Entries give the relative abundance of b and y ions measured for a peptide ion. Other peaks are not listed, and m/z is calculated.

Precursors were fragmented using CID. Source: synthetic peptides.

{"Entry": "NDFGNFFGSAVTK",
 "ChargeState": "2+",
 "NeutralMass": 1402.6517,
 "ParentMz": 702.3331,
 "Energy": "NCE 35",
 "peak_mz": [230.077,248.160,347.229,355.198,377.146,418.266,434.167,505.298,514.264,548.210,562.320,587.798,645.312,695.278,709.388,842.347,856.456,899.368,970.499,986.400,1027.521,1057.437,1156.506,1174.589,1257.553,1289.616],
 "rel": [130,176,100,4,463,130,111,166,75,218,867,425,149,183,817,269,522,34,319,40,999,60,240,567,95,5],
 "annotation": ["b2","y2","y3","y7^2","b3","y4","b4","y5","y10^2","b5","y6","y11^2","y12^2","b6","y7","b7","y8","b8","y9","b9","y10","b10","b11","y11","b12","y12"]}

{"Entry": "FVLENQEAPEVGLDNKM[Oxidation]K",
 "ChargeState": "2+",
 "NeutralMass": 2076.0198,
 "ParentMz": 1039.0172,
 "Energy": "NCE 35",
 "peak_mz": [294.148,360.228,422.243,489.271,525.268,536.286,603.314,609.313,651.313,731.372,737.864,764.397,794.885,821.419,859.407,860.415,892.447,915.949,920.487,931.452,965.483,965.964,1028.505,1049.530,1146.582,1157.547,1217.620,1256.616,1313.637,1346.662,1426.721,1474.721,1541.748,1588.764,1655.791,1717.806,1783.886,1830.890,1929.959,1930.922],
 "rel": [12,14,20,38,7,206,36,16,81,77,5,44,186,391,126,130,11,340,235,276,16,86,14,22,999,77,434,184,23,184,59,41,151,82,18,22,21,10,2,10],
 "annotation": ["y2","b3","y3","b4","y9^2","y4","b5","y11^2","y5","b6","y13^2","y6","y14^2","y7","y15^2","b7","b16^2","y16^2","y8","b8","y17^2","b17^2","b9","y9","y10","b10","y11","b11","b12","y12","b13","y13","b14","y14","b15","y15","b16","y16","y17","b17"]}

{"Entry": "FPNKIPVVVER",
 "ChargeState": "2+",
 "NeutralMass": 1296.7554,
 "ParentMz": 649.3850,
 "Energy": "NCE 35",
 "peak_mz": [245.128,301.187,304.162,349.205,349.713,359.171,403.230,406.255,470.303,487.266,502.298,527.324,562.329,575.851,600.350,601.367,698.420,796.472,811.504,895.540,939.599,994.608,1053.641,1123.651,1150.694],
 "rel": [27,1,8,2,2,22,12,3,35,130,16,69,4,178,271,81,999,8,309,11,102,7,78,28,12],
 "annotation": ["b2","y5^2","y2","b6^2","y6^2","b3","y3","y7^2","y8^2","b4","y4","y9^2","b10^2","y10^2","b5","y5","y6","b7","y7","b8","y8","b9","y9","b10","y10"]}

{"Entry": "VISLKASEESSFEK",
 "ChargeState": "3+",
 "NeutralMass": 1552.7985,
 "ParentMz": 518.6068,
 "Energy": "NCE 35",
 "peak_mz": [147.113,213.160,271.189,276.155,299.148,300.192,363.669,413.276,414.745,423.224,428.190,471.706,479.266,507.225,510.256,522.782,541.371,566.298,571.272,597.288,612.408,627.814,639.832,671.330,699.440,704.354,726.330,727.872,828.483,855.373,942.405,957.525,1013.442,1141.537],
 "rel": [1,100,1,5,7,6,3,6,4,7,7,10,19,31,33,1,6,4,20,25,3,30,7,999,10,9,24,37,4,3,1,1,3,1],
 "annotation": ["y1","b2","b5^2","y2","y5^2","b3","y6^2","b4","b8^2","y3","y7^2","y8^2","b9^2","y9^2","y4","b10^2","b5","b11^2","y10^2","y5","b6","y11^2","b12^2","y12^2","b7","b13^2","y6","y13^2","b8","y7","y8","b9","y9","y10"]}

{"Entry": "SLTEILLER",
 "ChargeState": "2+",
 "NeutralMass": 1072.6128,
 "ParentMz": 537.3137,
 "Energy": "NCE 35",
 "peak_mz": [175.119,201.123,302.171,304.162,322.211,417.246,431.214,437.256,493.798,530.330,544.298,643.414,657.382,770.466,772.456,873.504,899.508,986.588],
 "rel": [58,190,91,350,1,621,140,480,20,618,82,390,377,238,277,999,91,2],
 "annotation": ["y1","b2","b3","y2","y5^2","y3","b4","y7^2","y8^2","y4","b5","y5","b6","b7","y6","y7","b8","y8"]}